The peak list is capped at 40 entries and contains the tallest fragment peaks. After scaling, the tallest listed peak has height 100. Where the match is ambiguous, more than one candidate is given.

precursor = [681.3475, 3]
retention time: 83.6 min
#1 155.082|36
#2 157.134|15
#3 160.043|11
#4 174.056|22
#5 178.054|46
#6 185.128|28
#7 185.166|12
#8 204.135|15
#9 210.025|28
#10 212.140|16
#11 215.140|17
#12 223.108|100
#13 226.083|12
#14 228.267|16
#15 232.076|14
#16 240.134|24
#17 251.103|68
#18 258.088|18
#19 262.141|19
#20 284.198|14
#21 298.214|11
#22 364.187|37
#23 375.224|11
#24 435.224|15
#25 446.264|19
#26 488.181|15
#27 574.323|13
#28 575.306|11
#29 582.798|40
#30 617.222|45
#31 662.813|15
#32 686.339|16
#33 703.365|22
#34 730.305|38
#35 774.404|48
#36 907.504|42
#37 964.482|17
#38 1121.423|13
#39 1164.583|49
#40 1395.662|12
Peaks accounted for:
| m/z | ion |
|---|---|
| 446.264 | y4 |
| 907.504 | y8 |
| 1164.583 | y10 |
| 582.798 | y10++ |
| 662.813 | y11++ |
| 1395.662 | y12 |
| 251.103 | b2 |
| 364.187 | b3 |
| 435.224 | b4 |
| 223.108 | a2 |
| 284.198 | int. ALV |
| 298.214 | int. LAL |
Best match: SYLALVAC[Carbamidomethyl]PC[Carbamidomethyl]PH[Carbamidomethyl]VAEGLK (prob. 20%) or SYLALVAC[Carbamidomethyl]PC[Carbamidomethyl]PHVAEGLK[Carbamidomethyl] (prob. 15%) or SYLALVAC[Carbamidomethyl]PC[Carbamidomethyl]PHVAE[Carbamidomethyl]GLK (prob. 5%) or another sequence or form (prob. 60%)
Observed mass: 2041.021 Da

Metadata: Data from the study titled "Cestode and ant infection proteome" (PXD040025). Biological source: Temnothorax nylanderi. The digesting enzyme was trypsin. These are HCD spectra acquired on Q Exactive HF.